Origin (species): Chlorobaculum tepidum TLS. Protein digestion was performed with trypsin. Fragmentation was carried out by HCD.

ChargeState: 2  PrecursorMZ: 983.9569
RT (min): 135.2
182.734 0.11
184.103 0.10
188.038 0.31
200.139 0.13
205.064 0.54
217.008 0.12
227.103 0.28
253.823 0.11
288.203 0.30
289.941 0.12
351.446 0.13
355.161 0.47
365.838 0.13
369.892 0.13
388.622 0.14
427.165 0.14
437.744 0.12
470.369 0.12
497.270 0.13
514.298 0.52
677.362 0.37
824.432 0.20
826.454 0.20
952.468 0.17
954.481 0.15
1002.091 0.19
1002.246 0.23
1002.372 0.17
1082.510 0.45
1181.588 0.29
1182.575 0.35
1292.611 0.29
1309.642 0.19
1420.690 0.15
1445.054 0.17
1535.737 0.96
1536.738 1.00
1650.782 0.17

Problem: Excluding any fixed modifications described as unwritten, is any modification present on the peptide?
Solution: Yes, it bears oxidation on M2.

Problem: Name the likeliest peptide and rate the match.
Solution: GM(ox)LNPEQVEEFYPELR (0.90)

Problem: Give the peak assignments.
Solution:
mz,ion
205.06,b2
227.10,internal PE
288.20,y2
355.16,internal PEQ
497.27,y4-NH3
514.30,y4
677.36,y5
824.43,y6
1082.51,y8
1181.59,y9
1292.61,y10-NH3
1309.64,y10
1535.74,y12
1536.74,y12 13C